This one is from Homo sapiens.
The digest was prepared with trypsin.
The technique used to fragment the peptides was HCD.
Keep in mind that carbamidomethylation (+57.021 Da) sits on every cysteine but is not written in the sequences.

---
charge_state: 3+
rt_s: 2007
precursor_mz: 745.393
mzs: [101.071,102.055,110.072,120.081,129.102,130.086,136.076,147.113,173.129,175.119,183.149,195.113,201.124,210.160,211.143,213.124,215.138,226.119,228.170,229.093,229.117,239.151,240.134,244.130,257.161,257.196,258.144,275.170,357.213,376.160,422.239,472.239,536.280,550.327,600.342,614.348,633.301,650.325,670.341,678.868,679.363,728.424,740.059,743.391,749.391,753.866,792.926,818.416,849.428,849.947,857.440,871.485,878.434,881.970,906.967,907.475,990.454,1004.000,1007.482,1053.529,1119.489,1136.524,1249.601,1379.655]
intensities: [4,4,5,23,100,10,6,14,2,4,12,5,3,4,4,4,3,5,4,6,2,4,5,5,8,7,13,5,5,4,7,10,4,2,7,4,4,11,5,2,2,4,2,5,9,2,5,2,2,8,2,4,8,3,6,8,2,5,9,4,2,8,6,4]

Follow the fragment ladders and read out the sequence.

For precursor m/z 745.393 and charge 3+: neutral mass 2233.157 Da.

Reading from the C-terminal end, the y series starts at water plus a proton (19.018):
y1 147.113: +128.095 = K
y2 275.170: +128.057 = Q
y3 422.239: +147.069 = F
y4 536.280: +114.041 = N
y5 650.325: +114.045 = N
y6 749.391: +99.066 = V
y7 878.434: +129.043 = E
y8 1007.482: +129.048 = E
y9 1136.524: +129.042 = E
y10 1249.601: +113.077 = L/I
Last y ion to MH+: 984.56 = a gap that this step does not resolve

Starting from a proton (1.007), the b series reads from the N-terminus:
b2 228.170: +227.163 = tentatively K + V, order unknown
b3 357.213: +129.043 = E
b4 472.239: +115.026 = D
b6 728.424: +256.185 = maybe K + K

b 728.424 plus y 1249.601 differs from the neutral mass plus two protons by 257.15 = tentatively E + K, or R + T, order unknown

Result: [227.163 Da]ED[256.185 Da][257.15 Da]LEEEVNNFQK, incomplete where a mass is shown. L stands for leucine or isoleucine, which have the same mass.

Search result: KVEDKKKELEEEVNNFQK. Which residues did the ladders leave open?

227.163: KV, 227.163 by calculation
256.185: KK, 256.190 by calculation
257.15: KE, 257.138 by calculation
The peptide's calculated mass is 2233.159 Da.

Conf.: 99%
Matched peaks: Q immonium at 101.071, E immonium at 102.055, F immonium at 120.081, y(1)-H2O at 129.102, y(1)-NH3 at 130.086, y(1) at 147.113, internal VE-CO at 201.124, b(2)-H2O at 210.160, b(2)-NH3 at 211.143, b(2) at 228.170, internal NN at 229.093, internal VE at 229.117, internal DK at 244.130, y(2)-H2O at 257.161, internal KK at 257.196, y(2)-NH3 at 258.144, y(2) at 275.170, b(3) at 357.213, internal NNF at 376.160, y(3) at 422.239, b(4) at 472.239, y(4) at 536.280, b(10)^2 at 614.348, y(5)-NH3 at 633.301, y(5) at 650.325, b(11)^2 at 678.868, b(6) at 728.424, b(12)^2 at 743.391, y(6) at 749.391, y(12)^2 at 753.866, b(13)^2 at 792.926, b(14)^2 at 849.947, y(7) at 878.434, y(14)^2 at 881.970, b(15)^2 at 906.967, b(15)^2 13C at 907.475, y(8)-NH3 at 990.454, y(16)^2 at 1004.000, y(8) at 1007.482, y(17)^2 at 1053.529, y(9)-NH3 at 1119.489, y(9) at 1136.524, y(10) at 1249.601